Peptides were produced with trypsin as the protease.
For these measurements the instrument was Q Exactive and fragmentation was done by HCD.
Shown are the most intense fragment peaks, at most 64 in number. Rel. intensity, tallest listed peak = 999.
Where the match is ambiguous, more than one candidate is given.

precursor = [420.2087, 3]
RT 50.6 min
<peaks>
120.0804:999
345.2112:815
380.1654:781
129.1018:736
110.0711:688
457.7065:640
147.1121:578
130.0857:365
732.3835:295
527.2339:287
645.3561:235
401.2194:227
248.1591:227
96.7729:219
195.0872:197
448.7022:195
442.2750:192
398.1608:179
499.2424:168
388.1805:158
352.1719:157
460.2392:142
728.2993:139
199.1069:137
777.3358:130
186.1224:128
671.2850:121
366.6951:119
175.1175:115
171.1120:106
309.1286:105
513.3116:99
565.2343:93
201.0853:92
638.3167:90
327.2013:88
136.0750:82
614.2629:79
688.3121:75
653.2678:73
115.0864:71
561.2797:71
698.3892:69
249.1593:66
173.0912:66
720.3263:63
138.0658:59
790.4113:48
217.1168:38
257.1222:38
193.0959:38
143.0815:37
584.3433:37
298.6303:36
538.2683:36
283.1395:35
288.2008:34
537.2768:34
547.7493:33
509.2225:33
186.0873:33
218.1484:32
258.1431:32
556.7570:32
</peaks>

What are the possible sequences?
* HGGGAFSGKDPTK [99%]

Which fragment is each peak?
110.07 immonium H, 120.08 immonium F, 129.10 y1-H2O, 130.09 y1-NH3, 147.11 y1, 171.11 internal PT-CO, 186.09 internal GGA, 186.12 internal GK, 195.09 b2, 199.11 internal PT, 248.16 y2, 298.63 b7-H2O^2, 309.13 b4, 327.20 y3-H2O, 345.21 y3, 352.17 a5, 366.70 y7^2, 380.17 b5, 388.18 internal SGKD, 448.70 b10-H2O^2, 457.71 b10^2, 460.24 y4, 509.22 b6-H2O, 527.23 b6, 547.75 b12-H2O^2, 556.76 b12^2, 561.28 y12^2, 614.26 b7, 645.36 y6, 671.29 b8, 732.38 y7

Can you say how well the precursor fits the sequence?
The computed m/z is 420.2107; the error is therefore -4.7 ppm.

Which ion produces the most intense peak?
Peak at m/z 120.0804, assigned immonium F: the immonium ion of phenylalanine.